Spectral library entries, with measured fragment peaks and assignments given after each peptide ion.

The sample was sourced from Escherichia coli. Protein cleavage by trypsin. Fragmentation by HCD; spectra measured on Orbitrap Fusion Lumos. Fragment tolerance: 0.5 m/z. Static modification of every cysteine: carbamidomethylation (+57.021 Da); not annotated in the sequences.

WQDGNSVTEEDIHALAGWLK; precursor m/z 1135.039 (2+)
120.15	390	?
129.16	273	y1-H2O
130.09	226	?
136.12	376	?
147.15	216	y1
152.14	269	?
159.03	739	?
170.16	323	?
173.23	144	?
175.19	231	?
185.16	128	?
187.22	176	?
199.22	163	?
201.10	191	?
204.23	251	?
215.14	145	?
227.21	133	?
234.24	149	?
242.25	125	y2-H2O
244.16	196	?
260.18	180	y2
270.16	142	?
284.21	157	?
287.15	165	a2
298.16	296	b2-NH3
301.17	130	?
312.18	196	?
313.12	124	?
315.26	242	b2
320.17	133	?
322.26	136	?
330.23	174	?
347.14	162	?
356.29	131	?
367.26	137	?
369.28	203	?
385.19	188	?
397.20	395	?
398.27	132	?
428.31	172	y3-H2O
437.28	123	?
460.34	130	?
467.23	141	?
484.30	171	?
503.27	177	y4
512.25	999	?
513.20	211	?
567.22	149	?
574.37	210	y5
623.48	185	?
636.42	221	?
671.38	132	?
675.26	392	?
676.30	158	?
687.45	187	y6
688.36	165	?
725.33	131	?
749.44	232	?
758.50	194	y7
788.47	163	?
796.38	186	?
895.55	220	y8
978.60	130	?
1008.66	186	y9
Confidence: 0.90

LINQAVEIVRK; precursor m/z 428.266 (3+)
120.09	391	?
127.06	493	?
129.16	954	y1-H2O
130.15	351	?
131.10	255	?
132.06	309	?
136.14	469	?
147.06	223	y1
155.07	396	?
157.04	182	?
159.06	518	?
169.07	180	?
171.14	177	?
175.09	708	?
183.16	298	?
185.27	218	?
186.26	175	?
187.18	235	?
197.16	271	?
199.22	892	a2
200.20	258	?
201.24	257	?
209.04	174	?
213.10	222	?
215.21	280	?
226.16	364	?
227.13	385	b2
229.18	191	?
235.15	167	?
243.13	446	?
244.12	316	?
245.15	188	?
274.18	180	?
297.27	174	?
314.09	413	?
341.12	223	?
355.29	166	?
386.40	311	?
402.29	190	y3
421.02	192	?
442.74	259	?
480.36	170	?
482.91	216	?
491.57	999	?
492.49	200	?
498.39	184	y4-NH3
500.29	183	?
503.26	166	?
515.39	396	y4
516.35	290	?
547.69	173	?
552.28	242	?
553.25	193	?
554.17	201	?
640.61	247	?
644.42	637	y5
645.50	256	y5 iso1
686.47	174	?
700.28	490	?
701.34	280	?
743.49	533	y6
744.44	280	y6 iso1
814.57	563	y7
815.55	251	y7 iso1
Confidence: 0.99

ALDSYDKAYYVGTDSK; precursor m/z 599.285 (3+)
129.05	456	y1-H2O
130.08	386	?
131.12	472	?
136.13	999	imm Y
143.21	237	?
147.14	360	y1
152.10	144	?
157.07	970	a2
159.06	326	?
164.03	138	?
171.06	257	?
175.12	298	y3^2
185.18	311	b2
186.06	145	?
187.16	486	?
208.17	172	?
225.25	230	?
226.15	138	?
234.17	385	y2
235.21	265	?
242.16	334	?
244.24	183	?
246.14	137	?
270.23	227	?
298.16	135	?
299.18	238	?
300.21	142	?
312.14	161	?
397.20	188	b7^2
507.17	593	y5
508.23	185	y5 iso1
530.34	132	?
555.29	183	?
590.41	177	?
606.27	341	y6
607.30	150	y6 iso1
624.42	144	?
642.54	309	?
643.45	129	?
682.35	272	?
692.10	210	?
753.42	335	?
769.36	248	y7
790.13	156	?
790.94	163	?
806.60	230	y14^2
832.35	203	?
833.38	138	?
864.47	245	b8
865.45	130	b8 iso1
866.50	160	?
882.52	384	?
883.49	167	?
932.54	177	y8
962.53	223	?
1003.45	159	y9
1010.56	585	?
1011.50	246	?
1012.58	143	?
1027.53	152	b9
1033.70	168	?
1283.66	202	?
1284.67	175	?
1285.73	141	?
Confidence: 0.99